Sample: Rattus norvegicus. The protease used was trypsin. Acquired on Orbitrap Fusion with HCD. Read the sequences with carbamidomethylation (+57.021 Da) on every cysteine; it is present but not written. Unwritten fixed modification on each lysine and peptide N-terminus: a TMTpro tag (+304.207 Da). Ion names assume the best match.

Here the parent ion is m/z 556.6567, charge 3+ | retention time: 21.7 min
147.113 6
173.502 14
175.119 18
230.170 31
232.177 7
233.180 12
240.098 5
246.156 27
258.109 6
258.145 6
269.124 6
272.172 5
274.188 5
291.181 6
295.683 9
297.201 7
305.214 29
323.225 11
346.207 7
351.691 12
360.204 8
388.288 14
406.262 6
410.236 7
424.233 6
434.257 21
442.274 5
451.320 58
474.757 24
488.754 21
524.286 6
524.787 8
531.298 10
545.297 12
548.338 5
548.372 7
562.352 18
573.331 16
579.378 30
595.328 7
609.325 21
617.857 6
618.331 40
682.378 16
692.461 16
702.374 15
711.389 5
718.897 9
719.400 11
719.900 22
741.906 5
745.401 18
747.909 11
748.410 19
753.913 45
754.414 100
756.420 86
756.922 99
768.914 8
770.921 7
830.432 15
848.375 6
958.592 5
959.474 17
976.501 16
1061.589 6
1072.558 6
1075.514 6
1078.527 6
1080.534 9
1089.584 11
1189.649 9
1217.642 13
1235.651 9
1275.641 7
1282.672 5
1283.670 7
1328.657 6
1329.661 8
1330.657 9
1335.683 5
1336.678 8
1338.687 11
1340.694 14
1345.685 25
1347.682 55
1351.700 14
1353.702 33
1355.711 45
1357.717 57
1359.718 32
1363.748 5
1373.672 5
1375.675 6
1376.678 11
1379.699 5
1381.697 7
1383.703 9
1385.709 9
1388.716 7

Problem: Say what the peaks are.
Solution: 451.320 -> y1 | 579.378 -> y2 | 692.461 -> y3 | 617.857 -> y7²⁺ | 434.257 -> b1 | 295.683 -> b2²⁺ | 719.400 -> b3 | 360.204 -> b3²⁺ | 424.233 -> b4²⁺ | 976.501 -> b5 | 488.754 -> b5²⁺ | 1089.584 -> b6 | 545.297 -> b6²⁺ | 1217.642 -> b7 | 609.325 -> b7²⁺ | 562.352 -> y2-NH3 | 531.298 -> y6-NH3²⁺ | 573.331 -> b2-NH3 | 702.374 -> b3-NH3 | 351.691 -> b3-NH3²⁺ | 830.432 -> b4-NH3 | 959.474 -> b5-NH3 | 1072.558 -> b6-NH3 | 406.262 -> a1 | 1061.589 -> a6 | 1189.649 -> a7 | 305.214 -> tag ion

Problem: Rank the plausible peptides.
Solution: EREQELQK
Match confidence: 99%

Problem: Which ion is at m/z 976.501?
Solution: The peak at m/z 976.501 comes from b5, that is, the first 5 residues (EREQE), charge 1+.

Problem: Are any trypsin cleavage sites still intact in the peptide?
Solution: No cut occurred after R2, so the count is 1.

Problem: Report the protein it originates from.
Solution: Spectrin alpha chain, erythrocytic 1 (Spta1, D4A678), residues 2136 to 2143.

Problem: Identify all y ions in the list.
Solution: y1, y2, y3 and y7.